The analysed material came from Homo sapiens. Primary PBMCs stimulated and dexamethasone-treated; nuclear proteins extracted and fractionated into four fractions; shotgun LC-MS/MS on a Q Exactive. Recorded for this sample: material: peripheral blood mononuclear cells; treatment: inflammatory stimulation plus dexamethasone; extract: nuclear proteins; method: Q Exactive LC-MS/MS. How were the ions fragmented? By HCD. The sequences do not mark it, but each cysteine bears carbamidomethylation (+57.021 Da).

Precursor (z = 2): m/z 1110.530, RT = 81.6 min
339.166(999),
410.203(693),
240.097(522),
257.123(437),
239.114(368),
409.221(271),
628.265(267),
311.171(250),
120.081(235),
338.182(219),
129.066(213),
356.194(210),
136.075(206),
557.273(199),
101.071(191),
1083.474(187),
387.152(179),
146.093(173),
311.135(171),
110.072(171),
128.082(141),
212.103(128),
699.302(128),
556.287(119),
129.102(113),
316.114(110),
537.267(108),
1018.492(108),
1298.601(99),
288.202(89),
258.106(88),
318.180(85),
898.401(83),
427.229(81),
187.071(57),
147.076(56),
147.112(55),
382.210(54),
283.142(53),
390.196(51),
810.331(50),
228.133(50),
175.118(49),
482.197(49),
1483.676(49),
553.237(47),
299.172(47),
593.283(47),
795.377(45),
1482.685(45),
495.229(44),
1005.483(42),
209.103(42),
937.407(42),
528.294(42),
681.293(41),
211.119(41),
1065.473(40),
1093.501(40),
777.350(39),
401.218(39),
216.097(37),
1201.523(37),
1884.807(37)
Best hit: QQVAFYGQTLGQAQAHSQEQ isolated at M+1
ID confidence: 90%
Mods: none
Formula: C95H143N29O33
Share of listed intensity explained: 74%
Backbone bonds with an ion: 9 of 19
Protein match: Far upstream element-binding protein 3 (FUBP3, Q96I24)
Protein positions: 553-572
Species: Homo sapiens
Order taken from the database: F5-Y6, G7-L10, G11-Q12, A13-Q14, H16-E19
Peak identities: 147.076: y1, 628.265: y5, 699.302: y6, 898.401: y8, 1083.474: y10, 1482.685: y14, 257.123: b2, 356.194: b3, 427.229: b4, 129.066: y1-H2O, 258.106: y2-H2O, 387.152: y3-NH3, 681.293: y6-H2O, 810.331: y7-NH3, 1065.473: y10-H2O, 239.114: b2-H2O, 240.097: b2-NH3, 338.182: b3-H2O, 339.166: b3-NH3, 409.221: b4-H2O, 410.203: b4-NH3, 556.287: b5-H2O, 557.273: b5-NH3, 777.350: b7-NH3, 1005.483: b9-H2O, 101.071: a1, 209.103: int. AH, 216.097: int. SQ, 228.133: int. QV, 299.172: int. QVA, 318.180: int. VAF, 482.197: int. HSQE, 110.072: imm. H, 120.081: imm. F, 136.075: imm. Y